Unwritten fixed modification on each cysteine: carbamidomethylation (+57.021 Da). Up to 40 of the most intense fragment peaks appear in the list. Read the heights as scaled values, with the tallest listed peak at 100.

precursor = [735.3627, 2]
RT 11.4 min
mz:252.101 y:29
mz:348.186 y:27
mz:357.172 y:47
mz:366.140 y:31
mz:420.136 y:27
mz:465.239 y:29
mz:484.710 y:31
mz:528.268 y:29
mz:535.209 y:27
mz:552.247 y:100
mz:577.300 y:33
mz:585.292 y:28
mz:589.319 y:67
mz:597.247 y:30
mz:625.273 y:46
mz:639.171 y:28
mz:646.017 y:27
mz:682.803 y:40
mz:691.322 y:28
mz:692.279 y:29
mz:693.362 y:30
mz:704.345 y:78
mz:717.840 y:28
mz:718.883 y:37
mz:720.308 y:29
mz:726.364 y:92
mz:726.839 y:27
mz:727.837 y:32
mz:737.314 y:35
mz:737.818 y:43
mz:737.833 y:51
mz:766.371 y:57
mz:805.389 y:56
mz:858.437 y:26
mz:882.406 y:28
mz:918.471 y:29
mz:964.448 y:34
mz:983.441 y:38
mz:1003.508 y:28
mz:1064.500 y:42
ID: VSNHNLTDTVQNK
Confidence: 65%
Runners-up: other [35%]
Precursor neutral mass: 1468.711 Da
Assigned peaks: b_5 at 552.247, y_6 at 704.345, y_5 at 589.319, b_7 at 766.371, y_7 at 805.389, y_8 at 918.471, y_10²⁺ at 585.292, parent-NH3²⁺ at 726.839, b_5-NH3 at 535.209

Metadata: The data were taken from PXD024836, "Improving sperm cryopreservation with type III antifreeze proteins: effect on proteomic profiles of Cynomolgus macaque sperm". The proteins were cleaved with trypsin. MS used: timsTOF Pro.